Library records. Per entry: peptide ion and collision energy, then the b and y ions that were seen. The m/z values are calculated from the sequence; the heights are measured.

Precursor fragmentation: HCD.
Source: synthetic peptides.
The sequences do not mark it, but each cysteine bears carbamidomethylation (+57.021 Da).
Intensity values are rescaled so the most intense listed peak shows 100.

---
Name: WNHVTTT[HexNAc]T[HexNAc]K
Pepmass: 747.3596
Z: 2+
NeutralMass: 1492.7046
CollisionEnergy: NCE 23
moz: [147.1128,301.1295,438.1884,451.2399,537.2568,597.2985,638.3045,654.3199,739.3522,957.4623,1043.4792,1056.5306,1193.5896]
abundance: [5,52,63,9,66,100,5,15,34,37,6,24,21]
annotation: ["y1","b2","b3","y2","b4","y7^2","b5","y8^2","b6","y5","b7","y6","y7"]

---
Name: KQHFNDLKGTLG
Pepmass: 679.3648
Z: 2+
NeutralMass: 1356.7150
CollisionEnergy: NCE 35
moz: [189.1234,257.1608,290.1711,347.1925,385.6826,394.2197,442.2247,475.2875,506.2722,534.7829,541.2881,551.2880,585.3067,588.3715,615.3173,641.8488,655.3311,703.3985,770.3580,817.4414,883.4421,964.5098,1011.5370,1068.5585,1101.5687]
abundance: [100,64,9,5,36,82,14,82,23,36,36,68,41,36,5,18,14,14,68,23,68,27,18,9,32]
annotation: ["y2","b2","y3","y4","b6^2","b3","b7^2","y5","b8^2","b9^2","b4","y10^2","b10^2","y6","y11^2","b11^2","b5","y7","b6","y8","b7","y9","b8","b9","y10"]

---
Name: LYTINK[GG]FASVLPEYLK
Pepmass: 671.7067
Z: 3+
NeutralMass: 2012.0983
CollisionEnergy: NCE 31
moz: [147.1128,260.1969,277.1547,325.1814,378.2024,381.7234,423.2602,474.7737,491.2864,497.7715,510.2922,533.2900,552.3028,605.3293,649.3555,704.8954,761.9169,762.4396,818.4589,847.4672,861.5081,868.9827,877.4616,948.5400,950.5144,994.5356,1019.5771,1065.5728,1152.6047,1166.6456,1251.6732,1408.7834]
abundance: [6,5,26,8,12,4,10,4,2,1,3,1,4,3,100,5,12,51,4,5,15,11,2,40,8,2,25,2,2,14,2,2]
annotation: ["y1","y2","b2","y5^2","b3","y6^2","y3","y8^2","b4","b7^2","y9^2","b8^2","y4","b5","y5","y11^2","y12^2","y6","y13^2","b6","y7","y14^2","b14^2","y8","y15^2","b7","y9","b8","b9","y10","b10","y11"]

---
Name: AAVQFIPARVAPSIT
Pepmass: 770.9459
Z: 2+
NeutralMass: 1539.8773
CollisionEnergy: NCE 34
moz: [120.0655,143.0815,233.1496,242.1499,370.2085,417.2344,488.2715,517.2769,630.3610,743.4410,814.4781,911.5309,954.5519,1024.6150,1053.6204,1124.6575,1171.6833,1299.7419,1308.7423]
abundance: [2,7,4,13,10,12,2,12,2,2,2,100,2,26,3,13,27,8,3]
annotation: ["y1","b2","y2","b3","b4","y4","y5","b5","b6","y7","y8","y9","b9","y10","b10","b11","y11","y12","b13"]